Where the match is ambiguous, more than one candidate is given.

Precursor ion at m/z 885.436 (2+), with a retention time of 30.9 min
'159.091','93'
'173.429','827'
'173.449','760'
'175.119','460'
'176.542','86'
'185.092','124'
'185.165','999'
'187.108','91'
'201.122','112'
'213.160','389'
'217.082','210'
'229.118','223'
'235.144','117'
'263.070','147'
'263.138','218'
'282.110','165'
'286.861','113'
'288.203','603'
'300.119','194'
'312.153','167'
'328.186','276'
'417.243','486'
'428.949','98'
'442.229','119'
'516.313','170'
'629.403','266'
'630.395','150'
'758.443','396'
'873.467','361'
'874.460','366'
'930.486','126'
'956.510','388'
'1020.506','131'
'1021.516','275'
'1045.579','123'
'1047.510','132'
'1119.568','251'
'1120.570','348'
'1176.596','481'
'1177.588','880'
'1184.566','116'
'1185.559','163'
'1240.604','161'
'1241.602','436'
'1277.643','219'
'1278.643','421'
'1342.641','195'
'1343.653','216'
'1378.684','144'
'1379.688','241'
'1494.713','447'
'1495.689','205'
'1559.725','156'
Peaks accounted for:
185.17  a2
288.20  y2
417.24  y3
1176.60  y10-CH4SO
175.12  y1
758.44  y6
213.16  b2
956.51  y8-CH4SO
873.47  y7
1120.57  y9-CH4SO iso1
328.19  b3
629.40  y5
1119.57  y9-CH4SO
1379.69  y12-CH4SO iso1
1277.64  y11-CH4SO
516.31  y4
1240.60  y10
1378.68  y12-CH4SO
1020.51  y8
Ranking:
1) VLDTTGYM[Oxidation]DELVEIR: secure
Elemental formula: C76H124N18O28S; Theoretical neutral mass: 1768.8553 Da; Intensity explained: 45%; Bond coverage: 11 of 14; From protein: ATP-dependent DNA helicase PcrA (pcrA, Q18D66); Protein's organism: Clostridioides difficile; Observed mass: 1768.857 Da

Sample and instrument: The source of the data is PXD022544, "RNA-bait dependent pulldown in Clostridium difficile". The biological material was derived from Clostridioides difficile 630. Conditions of this sample: strain: 630; material: cell lysate; extract: RNA-bait pull-down eluate (streptavidin beads). Digestion enzyme: trypsin. Recorded with HCD fragmentation (instrument: Orbitrap Fusion).